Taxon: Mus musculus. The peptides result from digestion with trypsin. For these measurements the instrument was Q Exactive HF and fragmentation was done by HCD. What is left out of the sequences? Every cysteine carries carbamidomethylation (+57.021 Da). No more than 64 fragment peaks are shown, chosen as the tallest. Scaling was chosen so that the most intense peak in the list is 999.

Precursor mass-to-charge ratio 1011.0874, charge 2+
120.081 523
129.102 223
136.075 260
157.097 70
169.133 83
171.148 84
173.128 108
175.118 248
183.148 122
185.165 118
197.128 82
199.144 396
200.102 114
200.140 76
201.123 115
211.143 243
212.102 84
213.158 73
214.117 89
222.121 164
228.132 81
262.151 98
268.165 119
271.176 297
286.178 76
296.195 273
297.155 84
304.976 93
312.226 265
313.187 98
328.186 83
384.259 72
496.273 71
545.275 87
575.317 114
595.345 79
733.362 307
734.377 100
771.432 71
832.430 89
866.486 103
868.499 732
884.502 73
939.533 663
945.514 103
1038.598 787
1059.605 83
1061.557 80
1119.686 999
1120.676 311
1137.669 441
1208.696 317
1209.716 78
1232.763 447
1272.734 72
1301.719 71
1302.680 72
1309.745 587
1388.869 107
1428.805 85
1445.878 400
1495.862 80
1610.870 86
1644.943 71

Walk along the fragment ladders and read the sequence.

The precursor sits at m/z 1011.0874 with charge 2+, so the neutral mass is 2020.160 Da.

y series, reading in from the C-terminus, initial value water plus a proton (19.018):
y1 175.118: +156.100 = R
y 545.275: +370.157 = a gap that this step does not resolve
y 771.432: +226.157 = perhaps L/I + L/I
y 868.499: +97.067 = P
y 939.533: +71.034 = A
y 1038.598: +99.065 = V
y 1137.669: +99.071 = V
y 1208.696: +71.027 = A
y 1309.745: +101.049 = T
y 1495.862: +186.117 = a gap consistent with S + V
y 1610.870: +115.008 = D
Spacing between the final y ion and MH+: 410.30 = a gap that this step does not resolve

b series read N-terminus first; origin at a proton (1.007):
b2 199.144: +198.137 = perhaps V + V
b3 312.226: +113.082 = L/I
b 884.502: +572.276 = a gap that this step does not resolve

b 312.226 plus y 1610.870 differs from the neutral mass plus two protons by 99.08 = V

Partial sequence: <gap 198.137>LVD<gap 186.117>TAVVAP<gap 226.157><gap 370.157>R. Leu and Ile weigh the same, so both are written L.

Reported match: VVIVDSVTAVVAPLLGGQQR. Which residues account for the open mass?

198.137: VV, 198.137 by calculation
186.117: SV, 186.100 by calculation
226.157: LL, 226.168 by calculation
370.157: GGQQ, 370.160 by calculation
The peptide's calculated mass is 2020.168 Da.

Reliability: almost certain, 99%
Assignments: 171.148 -> a2, 173.128 -> VT-CO internal, 175.118 -> y1, 183.148 -> PL-CO internal, 185.165 -> VI-CO internal, 199.144 -> b2, 201.123 -> VT internal, 211.143 -> PL internal, 213.158 -> VI internal, 228.132 -> LGG internal, 268.165 -> VAP internal, 312.226 -> b3, 328.186 -> IVD internal, 545.275 -> y5, 595.345 -> b6-H2O, 771.432 -> y7, 866.486 -> b9-H2O, 868.499 -> y8, 884.502 -> b9, 939.533 -> y9, 1038.598 -> y10, 1137.669 -> y11, 1208.696 -> y12, 1309.745 -> y13, 1495.862 -> y15, 1610.870 -> y16